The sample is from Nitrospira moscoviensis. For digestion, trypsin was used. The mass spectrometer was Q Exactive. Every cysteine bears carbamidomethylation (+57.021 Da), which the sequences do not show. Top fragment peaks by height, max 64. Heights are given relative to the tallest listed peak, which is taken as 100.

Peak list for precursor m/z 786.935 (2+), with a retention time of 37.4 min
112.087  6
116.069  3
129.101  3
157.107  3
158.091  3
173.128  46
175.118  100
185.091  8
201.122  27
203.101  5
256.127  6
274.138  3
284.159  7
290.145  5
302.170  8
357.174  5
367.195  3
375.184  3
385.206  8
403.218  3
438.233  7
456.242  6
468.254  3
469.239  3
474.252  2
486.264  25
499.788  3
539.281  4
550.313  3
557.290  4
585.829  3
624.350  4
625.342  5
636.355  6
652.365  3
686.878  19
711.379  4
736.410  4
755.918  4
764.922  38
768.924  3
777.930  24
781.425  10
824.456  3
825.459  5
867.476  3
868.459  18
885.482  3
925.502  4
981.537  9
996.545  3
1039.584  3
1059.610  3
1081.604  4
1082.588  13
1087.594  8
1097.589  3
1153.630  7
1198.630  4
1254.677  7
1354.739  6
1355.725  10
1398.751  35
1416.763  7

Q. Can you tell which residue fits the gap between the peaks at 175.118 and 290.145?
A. They sit 115.027 apart, and that matches aspartate (D) (residue mass 115.027).

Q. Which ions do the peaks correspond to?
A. 175.12 = y1, 290.15 = y2, 486.26 = y4, 885.48 = y8, 499.79 = y9^2+, 550.31 = y10^2+, 585.83 = y11^2+, 636.36 = y12^2+, 686.88 = y13^2+, 736.41 = y14^2+, 201.12 = b2, 302.17 = b3, 403.22 = b4, 474.25 = b5, 1087.59 = b11, 1398.75 = b14, 157.11 = y1-H2O, 158.09 = y1-NH3, 468.25 = y4-H2O, 469.24 = y4-NH3, 624.35 = y5-H2O, 625.34 = y5-NH3, 781.43 = y7-NH3, 867.48 = y8-H2O, 868.46 = y8-NH3, 981.54 = y9-NH3, 1081.60 = y10-H2O, 1082.59 = y10-NH3, 1153.63 = y11-NH3, 1254.68 = y12-NH3, 1354.74 = y13-H2O, 1355.73 = y13-NH3, 284.16 = b3-H2O, 385.21 = b4-H2O, 456.24 = b5-H2O, 557.29 = b6-H2O, 173.13 = a2, 1059.61 = a11, 777.93 = prec-H2O^2+, 185.09 = TT-H2O internal, 203.10 = TT internal, 256.13 = TTA-H2O internal, 274.14 = TTA internal, 375.18 = TTAT internal, 112.09 = imm(R-NH3)

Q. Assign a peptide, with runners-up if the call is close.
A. TVTTATLSGVRPVDR (prob. 99%)

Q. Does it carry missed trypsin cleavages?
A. Missed sites: 0.

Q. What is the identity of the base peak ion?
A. What appears at m/z 175.118 is y1, namely the last residue (R), charge 1+.